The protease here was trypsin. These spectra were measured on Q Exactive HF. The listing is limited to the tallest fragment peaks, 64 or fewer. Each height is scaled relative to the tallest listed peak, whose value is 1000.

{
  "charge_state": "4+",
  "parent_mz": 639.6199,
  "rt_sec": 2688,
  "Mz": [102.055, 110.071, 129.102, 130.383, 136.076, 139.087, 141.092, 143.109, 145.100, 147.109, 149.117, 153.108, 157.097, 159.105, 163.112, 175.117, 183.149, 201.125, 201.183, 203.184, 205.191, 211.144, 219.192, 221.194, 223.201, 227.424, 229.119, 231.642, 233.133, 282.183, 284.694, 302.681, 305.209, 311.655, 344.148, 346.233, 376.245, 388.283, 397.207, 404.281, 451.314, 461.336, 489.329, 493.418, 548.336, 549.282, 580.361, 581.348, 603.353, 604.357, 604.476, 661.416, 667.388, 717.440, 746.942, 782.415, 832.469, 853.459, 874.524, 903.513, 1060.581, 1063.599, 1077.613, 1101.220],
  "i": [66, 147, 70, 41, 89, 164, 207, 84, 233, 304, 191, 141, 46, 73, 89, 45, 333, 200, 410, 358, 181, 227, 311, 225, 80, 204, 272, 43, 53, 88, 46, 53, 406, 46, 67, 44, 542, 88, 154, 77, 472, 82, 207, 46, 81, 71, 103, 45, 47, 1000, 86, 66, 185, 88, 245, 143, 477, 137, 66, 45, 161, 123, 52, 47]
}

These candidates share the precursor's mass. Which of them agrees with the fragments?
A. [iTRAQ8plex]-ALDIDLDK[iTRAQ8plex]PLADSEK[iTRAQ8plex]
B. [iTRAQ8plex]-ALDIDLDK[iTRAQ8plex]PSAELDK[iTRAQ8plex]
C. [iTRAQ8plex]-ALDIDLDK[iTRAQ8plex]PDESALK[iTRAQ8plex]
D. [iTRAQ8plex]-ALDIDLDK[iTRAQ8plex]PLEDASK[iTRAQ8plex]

The peptide is [iTRAQ8plex]-ALDIDLDK[iTRAQ8plex]PLADSEK[iTRAQ8plex] (A). Looking at matched b and y ions, we get 13 for A, 10 for B, 9 for C and 10 for D.

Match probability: 0.99
Matched peaks: 451.31 is y1+; 580.36 is y2+; 667.39 is y3+; 782.42 is y4+; 853.46 is y5+; 1063.60 is y7+; 376.25 is b1+; 489.33 is b2+; 604.36 is b3+; 717.44 is b4+; 832.47 is b5+; 1060.58 is b7+; 746.94 is b8++; 461.34 is a2+; 397.21 is internal PLAD; 661.42 is internal LDK[iTRAQ8plex]; 102.06 is Imm-E; 305.21 is tag ion